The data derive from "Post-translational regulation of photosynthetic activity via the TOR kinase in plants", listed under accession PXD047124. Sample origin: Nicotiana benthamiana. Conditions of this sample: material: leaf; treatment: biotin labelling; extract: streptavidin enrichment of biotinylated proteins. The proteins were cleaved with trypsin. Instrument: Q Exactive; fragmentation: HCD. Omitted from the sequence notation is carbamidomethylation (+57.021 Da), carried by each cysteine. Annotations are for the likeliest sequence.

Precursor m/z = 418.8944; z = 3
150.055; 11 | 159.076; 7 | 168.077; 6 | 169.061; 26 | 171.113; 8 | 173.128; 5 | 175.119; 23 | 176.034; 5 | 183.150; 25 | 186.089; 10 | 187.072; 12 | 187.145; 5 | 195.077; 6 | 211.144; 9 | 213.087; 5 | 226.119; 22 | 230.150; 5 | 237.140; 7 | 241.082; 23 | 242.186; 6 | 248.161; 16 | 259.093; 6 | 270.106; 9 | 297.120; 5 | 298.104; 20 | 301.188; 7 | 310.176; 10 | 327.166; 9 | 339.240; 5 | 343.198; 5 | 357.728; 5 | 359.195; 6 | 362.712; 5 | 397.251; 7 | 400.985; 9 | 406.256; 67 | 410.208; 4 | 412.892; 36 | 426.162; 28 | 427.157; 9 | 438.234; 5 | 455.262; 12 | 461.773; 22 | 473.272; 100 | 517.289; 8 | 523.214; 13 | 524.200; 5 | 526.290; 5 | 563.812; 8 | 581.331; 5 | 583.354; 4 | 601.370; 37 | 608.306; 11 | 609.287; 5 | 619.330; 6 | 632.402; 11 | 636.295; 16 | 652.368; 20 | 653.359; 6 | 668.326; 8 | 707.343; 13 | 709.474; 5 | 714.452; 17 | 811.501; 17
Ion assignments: int(GE-CO) 159.076, b2-H2O 168.077, b2-NH3 169.061, int(PL-CO) 183.150, b2 186.089, int(GE) 187.072, int(PL) 211.144, int(PQ) 226.119, y2-H2O 230.150, y4++ 237.140, int(EE-H2O) 241.082, int(LK) 242.186, y2 248.161, int(EE) 259.093, b3-H2O 297.120, b3-NH3 298.104, y5++ 301.188, int(PQT) 327.166, int(PLK) 339.240, y6++ 357.728, y3-NH3 359.195, y7-H2O++ 397.251, y7++ 406.256, precursor-H2O+++ 412.892, b4-H2O 426.162, y4-H2O 455.262, y8-H2O++ 461.773, y4 473.272, b5-H2O 523.214, b5-NH3 524.200, y9-H2O++ 526.290, y10++ 563.812, y5-H2O 583.354, y5 601.370, b6-H2O 636.295, y6 714.452, y7 811.501
Peptide matches:
- QGEEPLKPQTK (0.99)
Modified residues: none
Formula: C54H91N15O19
Calculated mass: 1253.6616 Da
Matched intensity: 74%
Protein: Protein NOI4-like (LOC107803671, A0A1S4B268)
Precursor neutral mass: 1253.661 Da
Residues the ladder does not order: P8-Q9, T10-K11